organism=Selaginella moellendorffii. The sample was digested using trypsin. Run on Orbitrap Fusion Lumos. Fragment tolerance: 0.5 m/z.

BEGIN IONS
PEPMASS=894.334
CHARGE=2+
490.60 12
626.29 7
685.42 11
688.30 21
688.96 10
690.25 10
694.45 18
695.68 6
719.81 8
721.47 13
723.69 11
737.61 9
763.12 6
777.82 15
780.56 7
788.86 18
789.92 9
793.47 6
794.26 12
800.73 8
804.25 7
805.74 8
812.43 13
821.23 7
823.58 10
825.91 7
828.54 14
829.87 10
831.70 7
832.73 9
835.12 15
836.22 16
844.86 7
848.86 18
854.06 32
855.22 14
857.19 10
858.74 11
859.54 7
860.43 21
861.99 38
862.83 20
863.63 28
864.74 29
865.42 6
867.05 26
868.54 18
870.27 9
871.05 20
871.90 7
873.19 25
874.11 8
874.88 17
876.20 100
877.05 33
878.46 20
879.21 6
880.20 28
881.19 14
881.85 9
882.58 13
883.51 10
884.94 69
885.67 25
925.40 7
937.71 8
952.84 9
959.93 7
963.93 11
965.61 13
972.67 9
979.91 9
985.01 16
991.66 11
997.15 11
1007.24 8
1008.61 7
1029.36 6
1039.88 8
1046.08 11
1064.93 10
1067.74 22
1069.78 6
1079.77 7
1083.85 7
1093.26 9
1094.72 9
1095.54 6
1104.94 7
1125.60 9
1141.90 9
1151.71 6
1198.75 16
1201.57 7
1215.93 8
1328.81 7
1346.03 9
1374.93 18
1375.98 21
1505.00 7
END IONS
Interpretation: DSEEEMDEEGFDAER
Estimated confidence: 90%
Modified residues: none
Formula: C70H102N18O35S
Calculated mass: 1786.6476 Da
Bonds covered: 6 of 14
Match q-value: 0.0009
Peaks accounted for: 694.45 is y6+, 721.47 is b6+, 793.47 is y13++, 823.58 is y7+, 836.22 is b7+, 884.94 is prec-H2O++, 1198.75 is y10+